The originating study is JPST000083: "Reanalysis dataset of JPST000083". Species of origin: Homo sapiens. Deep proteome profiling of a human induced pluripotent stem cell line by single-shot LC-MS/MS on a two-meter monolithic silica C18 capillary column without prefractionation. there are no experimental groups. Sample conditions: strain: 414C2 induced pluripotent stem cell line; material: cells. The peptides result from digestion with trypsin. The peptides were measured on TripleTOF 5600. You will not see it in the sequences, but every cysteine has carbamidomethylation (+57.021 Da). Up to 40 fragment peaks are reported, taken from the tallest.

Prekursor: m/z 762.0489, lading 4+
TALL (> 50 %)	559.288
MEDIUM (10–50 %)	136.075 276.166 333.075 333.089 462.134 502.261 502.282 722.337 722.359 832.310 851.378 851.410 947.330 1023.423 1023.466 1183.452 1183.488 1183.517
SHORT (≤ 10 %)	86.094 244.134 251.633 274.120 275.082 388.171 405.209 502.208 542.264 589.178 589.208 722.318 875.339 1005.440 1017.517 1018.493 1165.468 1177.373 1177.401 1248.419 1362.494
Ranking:
#1 DKDDDGGEDDDANCNLICGDEYGPETR (very strong, 99%)
Calculated monoisotopic mass: 3044.1520 Da | Precursor mass error: +4.8 ppm | Intensity explained: 60% | Cleavages seen: 13 of 26 | Source protein: ATP-dependent RNA helicase A (DHX9, Q08211) | Neutral mass: 3044.166 Da
Fragment ions: 86.094 = L/I immonium, 136.075 = Y immonium, 251.633 = y4++, 274.120 = IC internal, 275.082 = NC internal, 276.166 = y2+, 405.209 = y3+, 502.208 = NCNL internal, 502.261 = y4+, 542.264 = y5-NH3+, 559.288 = y5+, 589.208 = b5+, 722.337 = y6+, 832.310 = b8+, 851.378 = y7+, 947.330 = b9+, 1005.440 = y9-H2O+, 1023.423 = y9+, 1165.468 = y10-H2O+, 1177.373 = b11+, 1183.452 = y10+, 1248.419 = b12+